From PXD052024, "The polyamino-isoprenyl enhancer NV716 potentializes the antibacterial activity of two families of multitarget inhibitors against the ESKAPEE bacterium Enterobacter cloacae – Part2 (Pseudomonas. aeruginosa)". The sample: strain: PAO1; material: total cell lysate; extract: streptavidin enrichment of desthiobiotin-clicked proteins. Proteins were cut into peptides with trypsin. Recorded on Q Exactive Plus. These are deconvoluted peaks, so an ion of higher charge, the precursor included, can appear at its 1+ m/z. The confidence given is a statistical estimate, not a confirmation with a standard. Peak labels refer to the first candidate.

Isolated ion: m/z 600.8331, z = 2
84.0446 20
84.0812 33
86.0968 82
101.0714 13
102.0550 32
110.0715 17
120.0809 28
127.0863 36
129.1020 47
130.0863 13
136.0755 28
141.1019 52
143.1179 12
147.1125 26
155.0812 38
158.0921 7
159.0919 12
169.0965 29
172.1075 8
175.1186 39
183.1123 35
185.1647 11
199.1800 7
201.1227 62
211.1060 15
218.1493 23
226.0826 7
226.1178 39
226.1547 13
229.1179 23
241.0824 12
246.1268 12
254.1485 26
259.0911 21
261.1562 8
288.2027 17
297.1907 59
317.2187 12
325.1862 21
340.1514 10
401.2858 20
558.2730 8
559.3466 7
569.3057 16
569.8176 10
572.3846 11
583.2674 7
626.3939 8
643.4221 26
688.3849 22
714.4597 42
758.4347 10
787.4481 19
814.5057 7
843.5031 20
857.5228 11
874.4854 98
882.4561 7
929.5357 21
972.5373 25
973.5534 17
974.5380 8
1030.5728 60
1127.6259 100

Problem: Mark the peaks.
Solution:
| m/z | ion |
|---|---|
| 175.12 | y1 |
| 288.20 | y2 |
| 401.29 | y3 |
| 572.38 | y4 |
| 643.42 | y5 |
| 714.46 | y6 |
| 843.50 | y7 |
| 972.54 | y8 |
| 229.12 | b2 |
| 158.09 | y1-NH3 |
| 626.39 | y5-NH3 |
| 211.11 | b2-H2O |
| 340.15 | b3-H2O |
| 102.06 | a1 |
| 201.12 | a2 |
| 84.04 | imm E-H2O |
| 86.10 | imm L/I |

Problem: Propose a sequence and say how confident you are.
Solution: EVEEAAK[+43.0058]LLR
Chance of being right: 90%
Other possibilities: none

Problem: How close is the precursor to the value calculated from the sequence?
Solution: Error in ppm: +0.5 (calculated m/z 600.8328).